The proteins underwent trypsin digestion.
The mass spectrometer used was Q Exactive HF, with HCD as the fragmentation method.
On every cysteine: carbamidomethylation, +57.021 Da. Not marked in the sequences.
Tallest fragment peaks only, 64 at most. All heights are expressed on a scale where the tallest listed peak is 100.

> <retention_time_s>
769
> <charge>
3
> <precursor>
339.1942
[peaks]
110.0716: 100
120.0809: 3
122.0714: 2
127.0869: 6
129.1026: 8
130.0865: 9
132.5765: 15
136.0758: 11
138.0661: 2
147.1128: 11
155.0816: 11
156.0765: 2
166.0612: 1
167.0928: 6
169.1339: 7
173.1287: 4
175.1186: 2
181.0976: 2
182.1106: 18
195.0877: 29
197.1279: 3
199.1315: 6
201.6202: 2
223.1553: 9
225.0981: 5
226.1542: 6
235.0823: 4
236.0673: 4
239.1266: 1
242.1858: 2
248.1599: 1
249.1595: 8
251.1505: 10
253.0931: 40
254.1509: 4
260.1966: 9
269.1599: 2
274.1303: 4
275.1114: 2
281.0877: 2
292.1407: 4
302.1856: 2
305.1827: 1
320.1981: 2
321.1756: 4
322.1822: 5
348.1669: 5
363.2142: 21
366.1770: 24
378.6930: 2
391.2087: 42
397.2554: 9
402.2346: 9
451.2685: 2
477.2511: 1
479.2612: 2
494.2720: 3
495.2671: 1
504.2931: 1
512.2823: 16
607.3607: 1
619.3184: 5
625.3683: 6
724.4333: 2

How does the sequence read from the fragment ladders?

In neutral form, the 3+ precursor at m/z 339.1942 has a mass of 1014.561 Da.

y-ion ladder, read starting at the C-terminus, from H2O plus a proton (19.018):
y1 147.1128: +128.0950 = K
y2 260.1966: +113.0838 = L/I
y3 397.2554: +137.0588 = H
y4 512.2823: +115.0269 = D
y5 625.3683: +113.0860 = L/I
y6 724.4333: +99.0650 = V
Intact peptide (MH+) less the final y ion: 291.13 = perhaps Q + Y (order unknown)

b series, N-terminal residue first, counted from a proton (1.007):
b2 195.0877: +194.0804 = perhaps G + H (order unknown)
b3 292.1407: +97.0530 = P
b4 391.2087: +99.0680 = V
b5 504.2931: +113.0844 = L/I
b6 619.3184: +115.0253 = D
Difference between MH+ less water and the last b ion: 378.24 = a gap, left open

Partial sequence: <194.0804>PVLDHLK. Read L as L or I.

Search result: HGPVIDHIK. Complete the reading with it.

Gap 194.0804 -> HG (194.080)
Calculated mass 1014.561 Da; observed 1014.561 Da.

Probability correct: 0.99
Assignments: Imm-H = 110.0716, b4 = 391.2087, DH internal = 253.0931, b2 = 195.0877, IDH internal = 366.1770, a4 = 363.2142, y4 = 512.2823, y1 = 147.1128, GP internal = 155.0816, HI internal = 251.1505, HI-28 internal = 223.1553, y2 = 260.1966, y3 = 397.2554, y1-17 = 130.0865, y1-18 = 129.1026, PV-28 internal = 169.1339, y5 = 625.3683, GP-28 internal = 127.0869, a2 = 167.0928, y3^2 = 199.1315, b6 = 619.3184, DH-28 internal = 225.0981, b3 = 292.1407, GPV internal = 254.1509, b3-18 = 274.1303, y4-18 = 494.2720, PV internal = 197.1279, y6 = 724.4333, IDHI internal = 479.2612, b7^2 = 378.6930, y2-18 = 242.1858, b5 = 504.2931, y5-18 = 607.3607